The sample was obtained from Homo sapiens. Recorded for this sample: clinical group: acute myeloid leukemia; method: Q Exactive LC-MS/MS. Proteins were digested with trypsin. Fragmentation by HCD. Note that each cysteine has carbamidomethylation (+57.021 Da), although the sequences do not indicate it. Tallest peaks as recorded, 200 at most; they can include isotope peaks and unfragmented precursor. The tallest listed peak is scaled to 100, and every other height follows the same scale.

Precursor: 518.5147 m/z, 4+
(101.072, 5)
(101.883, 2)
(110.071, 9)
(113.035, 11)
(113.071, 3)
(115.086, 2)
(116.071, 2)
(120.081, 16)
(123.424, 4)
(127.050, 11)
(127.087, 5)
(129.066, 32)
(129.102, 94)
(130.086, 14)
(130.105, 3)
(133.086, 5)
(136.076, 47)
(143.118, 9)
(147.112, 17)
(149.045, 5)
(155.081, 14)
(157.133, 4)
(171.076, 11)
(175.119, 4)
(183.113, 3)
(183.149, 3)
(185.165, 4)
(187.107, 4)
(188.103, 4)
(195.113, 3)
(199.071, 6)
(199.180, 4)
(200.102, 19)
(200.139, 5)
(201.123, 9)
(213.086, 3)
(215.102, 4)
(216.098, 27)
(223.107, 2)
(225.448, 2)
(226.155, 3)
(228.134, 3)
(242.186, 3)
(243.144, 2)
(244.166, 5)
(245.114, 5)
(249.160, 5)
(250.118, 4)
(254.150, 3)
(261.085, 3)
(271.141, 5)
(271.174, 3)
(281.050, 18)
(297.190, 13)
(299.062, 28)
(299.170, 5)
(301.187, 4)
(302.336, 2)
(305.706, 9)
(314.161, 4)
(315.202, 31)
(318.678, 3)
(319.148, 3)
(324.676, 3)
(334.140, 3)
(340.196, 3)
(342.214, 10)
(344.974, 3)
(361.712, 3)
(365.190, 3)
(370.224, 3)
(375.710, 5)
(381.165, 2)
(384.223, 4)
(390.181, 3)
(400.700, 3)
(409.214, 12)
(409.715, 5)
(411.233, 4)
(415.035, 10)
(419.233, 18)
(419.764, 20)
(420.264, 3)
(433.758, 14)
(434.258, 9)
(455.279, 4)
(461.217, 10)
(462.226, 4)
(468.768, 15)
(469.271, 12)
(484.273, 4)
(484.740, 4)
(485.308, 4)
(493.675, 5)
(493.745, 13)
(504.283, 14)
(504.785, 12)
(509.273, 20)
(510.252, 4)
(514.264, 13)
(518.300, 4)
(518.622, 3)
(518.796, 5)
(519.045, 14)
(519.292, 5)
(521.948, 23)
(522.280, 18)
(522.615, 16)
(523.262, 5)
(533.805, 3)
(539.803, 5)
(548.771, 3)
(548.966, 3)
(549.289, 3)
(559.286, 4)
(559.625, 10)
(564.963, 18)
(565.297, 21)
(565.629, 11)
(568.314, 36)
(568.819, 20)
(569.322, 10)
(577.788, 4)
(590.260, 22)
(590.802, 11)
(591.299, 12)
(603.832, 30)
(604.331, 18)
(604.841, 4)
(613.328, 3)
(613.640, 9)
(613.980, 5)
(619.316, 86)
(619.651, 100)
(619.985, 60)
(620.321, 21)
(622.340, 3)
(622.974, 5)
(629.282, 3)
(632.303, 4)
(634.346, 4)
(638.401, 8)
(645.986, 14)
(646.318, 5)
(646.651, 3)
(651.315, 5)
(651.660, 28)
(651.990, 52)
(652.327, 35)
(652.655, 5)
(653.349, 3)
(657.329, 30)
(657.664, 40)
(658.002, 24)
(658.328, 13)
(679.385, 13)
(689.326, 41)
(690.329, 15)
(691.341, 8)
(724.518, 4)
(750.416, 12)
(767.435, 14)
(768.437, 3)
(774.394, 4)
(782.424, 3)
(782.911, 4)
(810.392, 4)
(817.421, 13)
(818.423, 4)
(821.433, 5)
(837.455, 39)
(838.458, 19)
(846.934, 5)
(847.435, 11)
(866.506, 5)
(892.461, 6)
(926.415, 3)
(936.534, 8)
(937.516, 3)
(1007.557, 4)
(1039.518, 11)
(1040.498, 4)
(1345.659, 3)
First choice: TNYENRIYSLKVECGPK
Estimated probability: 0.99
Mods: only the fixed ones | Monoisotopic mass: 2070.0204 Da | Precursor mass error: +4.5 ppm | Backbone bonds with an ion: 13 of 16 | Species: Homo sapiens | Observed mass: 2070.030 Da | Order not shown by the fragments: N5-I7, S9-L10
Explained peaks: y1-18 at 129.102, y1-17 at 130.086, y1-18 13C at 130.105, immonium Y at 136.076, y1 at 147.112, a2 at 188.103, b2-17 at 199.071, b2 at 216.098, y2-18 at 226.155, y2 at 244.166, y3 at 301.187, b6-17^2 at 381.165, y7-17^2 at 400.700, y7^2 at 409.214, y7^2 13C at 409.715, y4 at 461.217, y9^2 at 509.273, y13^3 at 521.948, y13^3 13C at 522.280, y13^3 13C2 at 522.615, y14^3 at 564.963, y14^3 13C at 565.297, y14^3 13C2 at 565.629, y5 at 590.260, y10^2 at 590.802, y10^2 13C at 591.299, y15^3 at 619.316, y15^3 13C at 619.651, y15^3 13C2 at 619.985, y15^3 13C3 at 620.321, y16^3 at 657.329, y16^3 13C at 657.664, y16^3 13C2 at 658.002, y6 at 689.326, y6 13C at 690.329, y13^2 at 782.424, y7 at 817.421, y7 13C at 818.423, y14^2 at 846.934